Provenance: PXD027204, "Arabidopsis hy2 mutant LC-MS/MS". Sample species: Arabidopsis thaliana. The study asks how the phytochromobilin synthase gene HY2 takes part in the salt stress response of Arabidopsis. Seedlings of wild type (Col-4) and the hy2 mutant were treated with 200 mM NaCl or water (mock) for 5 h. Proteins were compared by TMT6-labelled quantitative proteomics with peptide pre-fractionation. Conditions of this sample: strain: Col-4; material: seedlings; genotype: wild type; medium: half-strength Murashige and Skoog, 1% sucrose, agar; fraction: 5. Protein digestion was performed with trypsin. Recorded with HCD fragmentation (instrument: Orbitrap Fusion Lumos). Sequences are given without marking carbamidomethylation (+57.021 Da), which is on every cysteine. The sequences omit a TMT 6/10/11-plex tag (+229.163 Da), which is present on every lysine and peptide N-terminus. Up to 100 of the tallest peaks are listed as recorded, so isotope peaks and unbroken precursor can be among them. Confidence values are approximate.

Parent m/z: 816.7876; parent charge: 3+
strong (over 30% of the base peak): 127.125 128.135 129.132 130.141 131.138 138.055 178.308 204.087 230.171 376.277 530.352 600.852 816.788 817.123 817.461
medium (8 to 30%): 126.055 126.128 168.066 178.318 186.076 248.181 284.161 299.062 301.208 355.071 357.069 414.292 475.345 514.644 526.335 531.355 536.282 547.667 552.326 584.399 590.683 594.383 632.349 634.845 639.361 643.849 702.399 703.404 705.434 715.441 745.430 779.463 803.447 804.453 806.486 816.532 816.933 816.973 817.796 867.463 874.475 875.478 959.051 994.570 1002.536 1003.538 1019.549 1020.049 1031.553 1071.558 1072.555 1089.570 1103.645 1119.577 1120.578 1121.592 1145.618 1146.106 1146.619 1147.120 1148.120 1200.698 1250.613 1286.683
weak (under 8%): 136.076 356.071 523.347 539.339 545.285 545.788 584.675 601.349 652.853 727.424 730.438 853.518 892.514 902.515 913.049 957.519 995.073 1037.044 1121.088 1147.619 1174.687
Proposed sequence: AIGLMPMIDQGEKDDK 90%
PTMs: only the fixed ones | Molecular formula: C98[13C]12H185N22[15N]3O32S2 | Calculated monoisotopic mass: 2447.3373 Da | Mass error: +1.5 ppm | Matched intensity: 38% | Bond coverage: 6 of 15 | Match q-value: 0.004 | Order not shown by the fragments: G3-L4, P6-D9, Q10-D15
Peak annotations:
- y1, 376.277
- y7^2+, 639.361
- y11^2+, 867.463
- b1, 301.208
- b2, 414.292
- b4, 584.399
- b5, 715.441
- b15^2+, 1037.044
- prec^3+, 816.788
- tag ion, 230.171
- reporter, 126.128
- reporter, 127.125
- reporter, 128.135
- reporter, 129.132
- reporter, 130.141
- reporter, 131.138
- prec^3+ isotope, 817.123
- prec^3+ 2nd isotope, 817.461
- prec^3+ 3rd isotope, 817.796
Another precursor seems to contribute: IVDTSEQSLTIEVTGDPGK (3+, m/z 816.45): y3 530.352, y5 702.399, b5 745.430, y6 803.447, b6 874.475, y7 902.515, b7 1002.536, y8 1031.553, b8 1089.570